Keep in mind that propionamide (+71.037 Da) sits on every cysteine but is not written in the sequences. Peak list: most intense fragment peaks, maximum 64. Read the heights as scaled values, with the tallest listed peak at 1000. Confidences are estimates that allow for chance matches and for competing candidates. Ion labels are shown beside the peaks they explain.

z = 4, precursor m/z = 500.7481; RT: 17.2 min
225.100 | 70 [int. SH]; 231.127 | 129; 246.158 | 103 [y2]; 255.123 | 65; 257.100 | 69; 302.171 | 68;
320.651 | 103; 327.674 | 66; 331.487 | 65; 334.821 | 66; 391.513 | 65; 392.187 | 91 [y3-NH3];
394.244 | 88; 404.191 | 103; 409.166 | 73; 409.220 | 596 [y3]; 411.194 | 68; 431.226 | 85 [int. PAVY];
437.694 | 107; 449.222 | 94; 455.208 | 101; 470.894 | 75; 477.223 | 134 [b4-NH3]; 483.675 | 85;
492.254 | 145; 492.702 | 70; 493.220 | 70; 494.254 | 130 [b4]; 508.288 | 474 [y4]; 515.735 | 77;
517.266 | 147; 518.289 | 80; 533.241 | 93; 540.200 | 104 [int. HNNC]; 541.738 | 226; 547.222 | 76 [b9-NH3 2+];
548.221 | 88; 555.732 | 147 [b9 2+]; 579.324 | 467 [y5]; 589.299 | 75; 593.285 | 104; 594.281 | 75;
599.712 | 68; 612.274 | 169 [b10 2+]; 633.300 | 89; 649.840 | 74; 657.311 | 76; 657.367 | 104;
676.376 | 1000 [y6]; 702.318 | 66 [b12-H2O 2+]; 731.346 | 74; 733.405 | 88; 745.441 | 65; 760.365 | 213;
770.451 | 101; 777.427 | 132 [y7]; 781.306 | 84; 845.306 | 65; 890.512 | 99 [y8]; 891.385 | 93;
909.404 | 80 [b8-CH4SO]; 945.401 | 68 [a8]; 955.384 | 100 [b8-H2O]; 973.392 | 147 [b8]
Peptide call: KHNNCM[Oxidation]ASHLTPAVYAR
Match probability: 99%
PTMs: oxidation on M6 | Calculated monoisotopic mass: 1998.9516 Da | Matched intensity: 52% | From protein: Creatine kinase U-type, mitochondrial (CKMT1A, P12532) | Protein positions: 58-74 | Measured neutral mass: 1998.963 Da | Residues whose order the peaks leave open: K1-N4, C5-S8, A16-R17

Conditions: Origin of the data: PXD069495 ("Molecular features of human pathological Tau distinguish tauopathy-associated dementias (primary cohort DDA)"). The sample was obtained from Homo sapiens. Sample details: material: cerebral cortex; clinical group: chronic traumatic encephalopathy; extract: sarkosyl-insoluble fraction. Cleavage enzyme: trypsin. Source instrument: timsTOF Pro.